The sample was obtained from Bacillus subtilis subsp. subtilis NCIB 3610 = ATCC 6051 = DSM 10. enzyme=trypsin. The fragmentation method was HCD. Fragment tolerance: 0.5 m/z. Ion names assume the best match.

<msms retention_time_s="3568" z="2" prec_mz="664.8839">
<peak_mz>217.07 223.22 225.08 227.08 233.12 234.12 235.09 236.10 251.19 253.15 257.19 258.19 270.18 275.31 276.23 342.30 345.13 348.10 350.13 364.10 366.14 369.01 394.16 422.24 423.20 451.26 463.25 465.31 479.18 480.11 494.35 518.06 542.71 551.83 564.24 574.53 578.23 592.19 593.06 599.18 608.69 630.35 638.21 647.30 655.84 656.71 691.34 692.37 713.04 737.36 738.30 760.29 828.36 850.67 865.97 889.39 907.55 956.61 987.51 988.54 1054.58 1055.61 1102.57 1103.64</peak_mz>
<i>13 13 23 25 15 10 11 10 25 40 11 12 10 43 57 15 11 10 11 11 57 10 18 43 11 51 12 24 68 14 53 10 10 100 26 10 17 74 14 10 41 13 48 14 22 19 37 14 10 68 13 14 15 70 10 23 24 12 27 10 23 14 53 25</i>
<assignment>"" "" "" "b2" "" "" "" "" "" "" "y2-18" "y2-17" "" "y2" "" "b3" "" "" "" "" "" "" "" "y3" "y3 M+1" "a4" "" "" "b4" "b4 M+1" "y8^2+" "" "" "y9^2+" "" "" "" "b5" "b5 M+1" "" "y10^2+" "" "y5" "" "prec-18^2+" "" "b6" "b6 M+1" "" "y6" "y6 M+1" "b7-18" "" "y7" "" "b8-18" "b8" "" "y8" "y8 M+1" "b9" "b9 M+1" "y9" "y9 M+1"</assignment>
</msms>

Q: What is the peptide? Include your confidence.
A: IIDHLVSEFKK [0.99]

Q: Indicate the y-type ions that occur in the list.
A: y2, y3, y5, y6, y7, y8, y9 and y10.